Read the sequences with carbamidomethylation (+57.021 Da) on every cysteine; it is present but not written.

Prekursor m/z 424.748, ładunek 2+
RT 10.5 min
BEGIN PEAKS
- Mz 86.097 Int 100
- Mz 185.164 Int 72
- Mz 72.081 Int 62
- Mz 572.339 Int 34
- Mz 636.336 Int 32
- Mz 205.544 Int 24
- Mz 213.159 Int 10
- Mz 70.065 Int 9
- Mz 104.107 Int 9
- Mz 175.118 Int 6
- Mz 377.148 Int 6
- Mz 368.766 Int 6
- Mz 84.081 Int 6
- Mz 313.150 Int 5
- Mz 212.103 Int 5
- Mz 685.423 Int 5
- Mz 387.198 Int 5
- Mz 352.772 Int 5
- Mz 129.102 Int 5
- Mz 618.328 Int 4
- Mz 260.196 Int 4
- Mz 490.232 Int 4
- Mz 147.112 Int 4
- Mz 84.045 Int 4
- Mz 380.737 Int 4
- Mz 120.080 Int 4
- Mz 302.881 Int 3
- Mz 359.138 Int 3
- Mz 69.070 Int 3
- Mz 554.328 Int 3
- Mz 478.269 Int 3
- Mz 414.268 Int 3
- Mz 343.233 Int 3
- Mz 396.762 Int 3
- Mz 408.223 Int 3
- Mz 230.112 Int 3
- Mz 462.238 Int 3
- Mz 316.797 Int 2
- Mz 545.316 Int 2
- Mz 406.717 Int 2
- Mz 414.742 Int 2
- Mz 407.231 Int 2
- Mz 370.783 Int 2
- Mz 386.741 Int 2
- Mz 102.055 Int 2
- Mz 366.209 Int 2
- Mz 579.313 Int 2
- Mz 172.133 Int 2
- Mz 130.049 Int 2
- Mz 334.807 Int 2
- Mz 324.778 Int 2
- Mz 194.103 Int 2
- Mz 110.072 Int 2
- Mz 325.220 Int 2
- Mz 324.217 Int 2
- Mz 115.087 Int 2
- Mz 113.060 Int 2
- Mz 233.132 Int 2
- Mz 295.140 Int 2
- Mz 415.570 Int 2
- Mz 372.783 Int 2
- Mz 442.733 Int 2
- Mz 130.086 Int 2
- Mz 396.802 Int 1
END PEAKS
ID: VIGTAM[+15.9949]IK (very high)
Chemical formula: C37H69N9O11S
Bond coverage: 6 of 7
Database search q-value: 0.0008
Protein's organism: Mus musculus
Precursor neutral mass: 847.481 Da
Order taken from the database: V1-I2
Annotated peaks: 86.097 is immonium L/I, 185.164 is a2+, 72.081 is immonium V, 572.339 is y6-CH4SO+, 636.336 is y6+, 213.159 is b2+, 377.148 is internal-GTAM[+15.9949], 84.081 is immonium K-NH3, 212.103 is internal-GTA-H2O, 685.423 is y7-CH4SO+, 129.102 is y1-H2O+, 618.328 is y6-H2O+, 260.196 is y2+, 147.112 is y1+, 478.269 is y4+, 414.268 is y4-CH4SO+, 343.233 is y3-CH4SO+, 230.112 is internal-GTA, 407.231 is y3+, 366.209 is y7-H2O++, 579.313 is y5+, 130.086 is y1-NH3+

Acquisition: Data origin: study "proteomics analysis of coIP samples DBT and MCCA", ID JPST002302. Sample species: Mus musculus. Recorded for this sample: treatment: anti-MCCA antibody pull-down. The proteins had been digested by trypsin. Data were collected with HCD fragmentation on Q Exactive.